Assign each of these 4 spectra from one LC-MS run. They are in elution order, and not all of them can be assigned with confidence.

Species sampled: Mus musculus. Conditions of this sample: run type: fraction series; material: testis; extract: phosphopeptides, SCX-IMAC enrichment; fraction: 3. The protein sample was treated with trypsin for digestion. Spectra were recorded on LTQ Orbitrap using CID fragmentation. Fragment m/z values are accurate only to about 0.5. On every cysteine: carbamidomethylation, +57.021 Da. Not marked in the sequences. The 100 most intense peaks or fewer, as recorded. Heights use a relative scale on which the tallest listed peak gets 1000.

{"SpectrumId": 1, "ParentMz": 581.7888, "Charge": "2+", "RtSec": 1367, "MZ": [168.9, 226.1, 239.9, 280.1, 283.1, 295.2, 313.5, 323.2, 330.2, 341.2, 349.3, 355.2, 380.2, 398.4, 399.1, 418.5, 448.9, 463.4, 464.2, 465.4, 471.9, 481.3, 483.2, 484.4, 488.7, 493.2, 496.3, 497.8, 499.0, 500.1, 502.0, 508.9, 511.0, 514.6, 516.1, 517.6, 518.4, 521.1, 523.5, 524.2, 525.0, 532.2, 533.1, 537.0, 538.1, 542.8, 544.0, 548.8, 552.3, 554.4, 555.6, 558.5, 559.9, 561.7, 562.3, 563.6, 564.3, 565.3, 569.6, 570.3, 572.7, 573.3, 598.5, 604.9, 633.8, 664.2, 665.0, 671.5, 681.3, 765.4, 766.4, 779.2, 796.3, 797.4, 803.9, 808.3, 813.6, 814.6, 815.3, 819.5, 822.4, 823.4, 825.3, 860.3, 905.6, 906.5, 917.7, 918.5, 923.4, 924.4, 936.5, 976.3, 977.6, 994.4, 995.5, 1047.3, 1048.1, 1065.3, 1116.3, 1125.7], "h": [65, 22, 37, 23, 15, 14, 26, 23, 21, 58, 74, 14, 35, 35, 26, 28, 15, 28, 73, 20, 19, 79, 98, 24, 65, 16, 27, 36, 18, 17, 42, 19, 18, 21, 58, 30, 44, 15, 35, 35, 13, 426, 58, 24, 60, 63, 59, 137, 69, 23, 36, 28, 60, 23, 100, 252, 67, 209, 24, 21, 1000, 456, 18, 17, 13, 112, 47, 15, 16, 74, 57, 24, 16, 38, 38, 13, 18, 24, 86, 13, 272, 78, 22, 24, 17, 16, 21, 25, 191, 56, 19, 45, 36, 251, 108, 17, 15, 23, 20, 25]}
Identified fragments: nothing assigned
Candidate peptides: no reliable match

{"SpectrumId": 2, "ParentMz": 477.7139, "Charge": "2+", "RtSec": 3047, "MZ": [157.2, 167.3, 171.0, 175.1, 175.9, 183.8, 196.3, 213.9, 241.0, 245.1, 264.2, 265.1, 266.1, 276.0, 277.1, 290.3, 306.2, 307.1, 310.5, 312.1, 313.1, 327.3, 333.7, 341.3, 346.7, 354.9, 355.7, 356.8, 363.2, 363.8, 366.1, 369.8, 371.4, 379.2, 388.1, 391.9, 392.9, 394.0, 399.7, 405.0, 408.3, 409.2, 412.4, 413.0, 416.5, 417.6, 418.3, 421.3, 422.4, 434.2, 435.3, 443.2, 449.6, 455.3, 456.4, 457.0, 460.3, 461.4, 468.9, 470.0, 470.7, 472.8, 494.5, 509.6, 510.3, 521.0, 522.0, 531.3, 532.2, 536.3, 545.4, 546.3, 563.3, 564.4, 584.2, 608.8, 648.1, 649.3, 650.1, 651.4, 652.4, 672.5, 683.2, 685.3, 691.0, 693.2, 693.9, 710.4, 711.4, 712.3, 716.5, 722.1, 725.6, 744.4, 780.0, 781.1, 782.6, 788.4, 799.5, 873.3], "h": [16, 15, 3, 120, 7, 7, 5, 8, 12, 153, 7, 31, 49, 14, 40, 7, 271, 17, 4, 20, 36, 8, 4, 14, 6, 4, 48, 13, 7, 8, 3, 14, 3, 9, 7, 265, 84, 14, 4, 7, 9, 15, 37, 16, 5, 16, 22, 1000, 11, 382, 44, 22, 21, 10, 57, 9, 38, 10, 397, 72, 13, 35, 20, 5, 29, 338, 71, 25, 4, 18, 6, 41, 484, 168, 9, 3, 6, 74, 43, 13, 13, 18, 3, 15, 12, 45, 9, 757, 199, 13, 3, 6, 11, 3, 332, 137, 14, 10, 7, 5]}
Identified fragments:
175.1  y1
306.2  y2
434.2  y3
563.3  y4
710.4  y5
355.7  y5 2+
421.3  y6 2+
245.1  b2
649.3  b5
546.3  y4-NH3
468.9  p-H2O 2+
435.3  y3 M+1
564.4  y4 M+1
711.4  y5 M+1
Candidate peptides:
  [+42.0106]-AMFEQMR - 95%
Chemical formula: C40H63N11O12S2
Error: +3.5 ppm

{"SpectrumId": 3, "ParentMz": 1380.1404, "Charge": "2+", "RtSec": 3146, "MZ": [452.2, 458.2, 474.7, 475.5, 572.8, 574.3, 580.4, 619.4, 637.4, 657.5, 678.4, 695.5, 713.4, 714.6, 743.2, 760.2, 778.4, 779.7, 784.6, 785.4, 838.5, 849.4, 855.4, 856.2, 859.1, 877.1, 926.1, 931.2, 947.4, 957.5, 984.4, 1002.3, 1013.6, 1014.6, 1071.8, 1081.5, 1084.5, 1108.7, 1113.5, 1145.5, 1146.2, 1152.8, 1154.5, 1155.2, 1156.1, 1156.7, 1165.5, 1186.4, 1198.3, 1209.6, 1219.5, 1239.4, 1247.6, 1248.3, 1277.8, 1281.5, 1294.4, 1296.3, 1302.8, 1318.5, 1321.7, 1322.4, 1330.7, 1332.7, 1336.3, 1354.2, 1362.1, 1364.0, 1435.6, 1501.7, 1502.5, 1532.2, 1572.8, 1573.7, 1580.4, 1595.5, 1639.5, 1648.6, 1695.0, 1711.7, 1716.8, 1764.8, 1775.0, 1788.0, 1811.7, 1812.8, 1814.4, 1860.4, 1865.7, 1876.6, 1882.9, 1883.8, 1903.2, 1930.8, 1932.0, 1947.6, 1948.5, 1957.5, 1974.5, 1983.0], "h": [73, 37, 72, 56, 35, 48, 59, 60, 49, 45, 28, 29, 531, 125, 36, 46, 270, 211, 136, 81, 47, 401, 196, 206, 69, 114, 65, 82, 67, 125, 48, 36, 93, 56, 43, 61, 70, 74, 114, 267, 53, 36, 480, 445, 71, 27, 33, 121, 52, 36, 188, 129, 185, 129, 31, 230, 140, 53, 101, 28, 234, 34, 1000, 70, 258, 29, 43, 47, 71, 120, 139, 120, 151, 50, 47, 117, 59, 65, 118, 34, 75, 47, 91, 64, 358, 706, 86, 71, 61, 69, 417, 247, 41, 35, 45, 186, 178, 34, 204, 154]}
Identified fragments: nothing assigned
Candidate peptides: none found

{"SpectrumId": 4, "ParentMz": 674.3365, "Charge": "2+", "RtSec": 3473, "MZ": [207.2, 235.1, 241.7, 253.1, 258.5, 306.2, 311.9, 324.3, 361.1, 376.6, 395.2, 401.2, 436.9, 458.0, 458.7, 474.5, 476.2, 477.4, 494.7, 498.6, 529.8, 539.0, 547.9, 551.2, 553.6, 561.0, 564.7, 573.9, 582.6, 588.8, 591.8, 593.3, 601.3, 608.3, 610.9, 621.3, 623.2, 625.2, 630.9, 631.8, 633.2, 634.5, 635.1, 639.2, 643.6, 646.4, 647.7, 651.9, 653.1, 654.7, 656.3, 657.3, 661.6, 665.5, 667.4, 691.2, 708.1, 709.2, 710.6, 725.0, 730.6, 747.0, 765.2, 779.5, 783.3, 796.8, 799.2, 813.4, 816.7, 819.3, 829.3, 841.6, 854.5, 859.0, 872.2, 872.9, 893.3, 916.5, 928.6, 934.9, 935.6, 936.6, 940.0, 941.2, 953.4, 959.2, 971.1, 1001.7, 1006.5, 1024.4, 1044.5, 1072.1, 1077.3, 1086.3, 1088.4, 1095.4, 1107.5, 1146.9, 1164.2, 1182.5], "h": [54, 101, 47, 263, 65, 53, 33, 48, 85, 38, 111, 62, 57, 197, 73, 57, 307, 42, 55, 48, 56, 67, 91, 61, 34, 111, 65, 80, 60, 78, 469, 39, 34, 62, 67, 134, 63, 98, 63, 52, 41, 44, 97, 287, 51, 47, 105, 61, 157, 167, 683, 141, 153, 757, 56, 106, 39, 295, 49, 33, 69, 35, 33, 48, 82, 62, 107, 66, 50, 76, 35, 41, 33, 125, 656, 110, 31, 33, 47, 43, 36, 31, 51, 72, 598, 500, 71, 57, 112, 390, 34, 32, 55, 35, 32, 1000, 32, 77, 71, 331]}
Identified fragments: nothing assigned
Candidate peptides: unassigned